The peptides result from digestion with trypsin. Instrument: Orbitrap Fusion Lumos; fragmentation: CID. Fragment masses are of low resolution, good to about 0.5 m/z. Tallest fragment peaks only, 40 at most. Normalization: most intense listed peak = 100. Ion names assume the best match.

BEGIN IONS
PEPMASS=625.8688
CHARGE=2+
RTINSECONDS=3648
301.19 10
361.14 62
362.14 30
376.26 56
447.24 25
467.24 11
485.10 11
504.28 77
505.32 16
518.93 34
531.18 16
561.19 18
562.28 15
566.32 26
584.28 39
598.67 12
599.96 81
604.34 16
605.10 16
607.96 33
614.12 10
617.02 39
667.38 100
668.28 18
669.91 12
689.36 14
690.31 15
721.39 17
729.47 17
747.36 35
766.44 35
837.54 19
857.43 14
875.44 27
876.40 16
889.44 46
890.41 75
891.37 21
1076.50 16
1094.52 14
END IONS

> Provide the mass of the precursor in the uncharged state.
From (m/z − 1.00728) × 2 we get 1249.723 Da.

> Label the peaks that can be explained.
376.26 → y1
447.24 → y2
467.24 → b5-H2O
485.10 → b5
504.28 → y3
505.32 → y3 13C
518.93 → y8++
566.32 → b6-H2O
584.28 → b6
617.02 → prec-H2O++
667.38 → y4
668.28 → y4 13C
747.36 → b7
766.44 → y5
837.54 → y6
857.43 → b9-H2O
875.44 → b9
876.40 → b9 13C

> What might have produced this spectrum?
TIAQAVYGAK[TMT6plex] (high)

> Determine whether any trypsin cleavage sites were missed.
No.

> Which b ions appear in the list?
b5, b6, b7 and b9.

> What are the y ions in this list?
y1, y2, y3, y4, y5, y6 and y8.

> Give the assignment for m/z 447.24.
At m/z 447.24: y2, corresponding to the last 2 residues (AK), charge 1+.